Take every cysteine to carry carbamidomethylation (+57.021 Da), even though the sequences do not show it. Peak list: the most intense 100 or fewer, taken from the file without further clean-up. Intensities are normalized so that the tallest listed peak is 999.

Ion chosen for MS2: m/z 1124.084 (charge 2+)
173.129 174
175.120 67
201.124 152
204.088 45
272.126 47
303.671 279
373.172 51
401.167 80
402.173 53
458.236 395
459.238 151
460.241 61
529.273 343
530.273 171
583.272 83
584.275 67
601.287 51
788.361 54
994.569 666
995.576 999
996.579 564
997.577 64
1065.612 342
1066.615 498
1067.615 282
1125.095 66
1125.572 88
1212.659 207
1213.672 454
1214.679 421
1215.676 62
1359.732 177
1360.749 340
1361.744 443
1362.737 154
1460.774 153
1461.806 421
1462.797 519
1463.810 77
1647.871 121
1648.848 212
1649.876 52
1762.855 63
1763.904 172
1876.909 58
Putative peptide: TVGDLDWTFFAPAALIAPGER
Reliability: 99%
Runners-up: nothing close
Explained intensity: 34%
Cleavages seen: 11 of 20
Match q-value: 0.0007
Neutral mass: 2246.153 Da
Order not fixed by the main ion series: T1-V2, G3-D4, L5-D6, P12-I16, P18-E20
Ion assignments:
994.569 → y10
458.236 → y4
529.273 → y5
1065.612 → y11
1212.659 → y12
1359.732 → y13
173.129 → a2
530.273 → y5 isotope
1460.774 → y14
201.124 → b2
459.238 → y4 isotope
583.272 → b6-H2O
401.167 → GDLD internal
175.120 → y1
584.275 → b6-H2O isotope
460.241 → y4 2nd isotope
601.287 → b6
373.172 → b4
272.126 → VGD internal

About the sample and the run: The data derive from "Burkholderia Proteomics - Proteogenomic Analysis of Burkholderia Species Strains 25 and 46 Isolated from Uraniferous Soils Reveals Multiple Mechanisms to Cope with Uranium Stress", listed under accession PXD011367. Organism: Burkholderia sp. H5.7(2011). Recorded for this sample: strain: SRS-46; genome: SAMN08567954; material: cells; treatment: uranyl nitrate; dose: 1000 µM uranium; time: 1 day; medium: 4 M medium with 0.04% yeast extract. Protein digestion was performed with trypsin. The mass spectrometer used for acquisition was Q Exactive.